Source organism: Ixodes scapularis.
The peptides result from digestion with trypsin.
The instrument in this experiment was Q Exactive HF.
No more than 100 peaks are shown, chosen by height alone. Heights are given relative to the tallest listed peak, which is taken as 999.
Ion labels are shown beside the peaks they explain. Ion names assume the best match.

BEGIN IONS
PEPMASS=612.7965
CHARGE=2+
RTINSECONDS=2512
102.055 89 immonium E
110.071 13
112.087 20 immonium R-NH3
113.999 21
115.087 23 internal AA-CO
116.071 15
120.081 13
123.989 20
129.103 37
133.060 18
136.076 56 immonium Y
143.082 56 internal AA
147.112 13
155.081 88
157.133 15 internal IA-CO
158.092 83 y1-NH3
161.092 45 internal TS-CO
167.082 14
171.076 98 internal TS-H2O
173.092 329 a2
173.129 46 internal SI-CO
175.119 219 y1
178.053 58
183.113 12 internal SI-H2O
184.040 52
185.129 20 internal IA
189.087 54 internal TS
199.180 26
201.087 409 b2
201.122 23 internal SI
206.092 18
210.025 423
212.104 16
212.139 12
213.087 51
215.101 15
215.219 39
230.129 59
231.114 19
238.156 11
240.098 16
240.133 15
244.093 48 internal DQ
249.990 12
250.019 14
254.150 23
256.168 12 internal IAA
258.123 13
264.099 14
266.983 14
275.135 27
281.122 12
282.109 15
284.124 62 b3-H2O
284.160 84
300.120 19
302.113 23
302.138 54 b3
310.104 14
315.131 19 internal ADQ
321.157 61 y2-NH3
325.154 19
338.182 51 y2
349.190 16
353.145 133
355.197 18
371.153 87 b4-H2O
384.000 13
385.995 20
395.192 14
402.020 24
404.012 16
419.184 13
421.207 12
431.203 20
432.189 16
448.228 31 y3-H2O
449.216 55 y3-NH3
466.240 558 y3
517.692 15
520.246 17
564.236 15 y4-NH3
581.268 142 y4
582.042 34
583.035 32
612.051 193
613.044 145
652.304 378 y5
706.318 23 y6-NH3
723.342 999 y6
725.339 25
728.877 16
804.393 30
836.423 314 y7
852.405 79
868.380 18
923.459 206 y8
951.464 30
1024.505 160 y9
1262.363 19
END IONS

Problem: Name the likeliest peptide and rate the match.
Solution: AETSIAADQYR (confidence 99%)

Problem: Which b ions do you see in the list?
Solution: b2 and b3.